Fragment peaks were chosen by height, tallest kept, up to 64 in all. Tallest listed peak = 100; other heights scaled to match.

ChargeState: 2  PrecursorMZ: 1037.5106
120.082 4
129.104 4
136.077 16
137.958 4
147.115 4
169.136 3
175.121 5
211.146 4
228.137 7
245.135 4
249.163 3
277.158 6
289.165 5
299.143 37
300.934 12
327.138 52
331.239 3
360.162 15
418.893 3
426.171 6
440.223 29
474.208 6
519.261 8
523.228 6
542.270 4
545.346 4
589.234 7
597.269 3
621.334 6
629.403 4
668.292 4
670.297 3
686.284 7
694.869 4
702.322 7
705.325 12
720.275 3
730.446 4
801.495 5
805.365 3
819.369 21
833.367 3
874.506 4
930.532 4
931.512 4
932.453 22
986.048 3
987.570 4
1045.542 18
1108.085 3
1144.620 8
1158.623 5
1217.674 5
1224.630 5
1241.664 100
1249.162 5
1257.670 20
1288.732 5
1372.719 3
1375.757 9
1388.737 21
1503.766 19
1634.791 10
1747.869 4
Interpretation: YYLMDFPVLLNGETENR 0.99
Mods: none
Calculated mass: 2072.9877 Da
Backbone bonds with an ion: 13 of 16
Observed mass: 2073.007 Da
Residues whose order the peaks leave open: G12-E13, T14-E15
Labelled peaks: 1241.664 y11+; 327.138 b2+; 299.143 a2+; 440.223 b3+; 932.453 y8+; 819.369 y7+; 1388.737 y12+; 1503.766 y13+; 1045.542 y9+; 136.077 imm(Y); 360.162 internal LMD; 705.325 y6+; 1634.791 y14+; 1144.620 y10+; 519.261 y4+; 686.284 b5+; 228.137 internal LN; 277.158 internal YL; 621.334 y11++; 523.228 internal YLMD; 289.165 y2+; 175.121 y1+; 1224.630 y11-NH3+; 120.082 imm(F); 694.869 y12++; 668.292 b5-H2O+; 1747.869 y15+; 245.135 internal LM; 805.365 a6+; 833.367 b6+; 249.163 internal YL-CO

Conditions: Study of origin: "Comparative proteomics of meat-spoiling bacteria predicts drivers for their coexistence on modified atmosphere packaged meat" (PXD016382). The sample: material: bacterial cells; medium: meat simulation medium; time: exponential growth phase. Enzyme: trypsin. Acquisition: HCD on Q Exactive HF-X.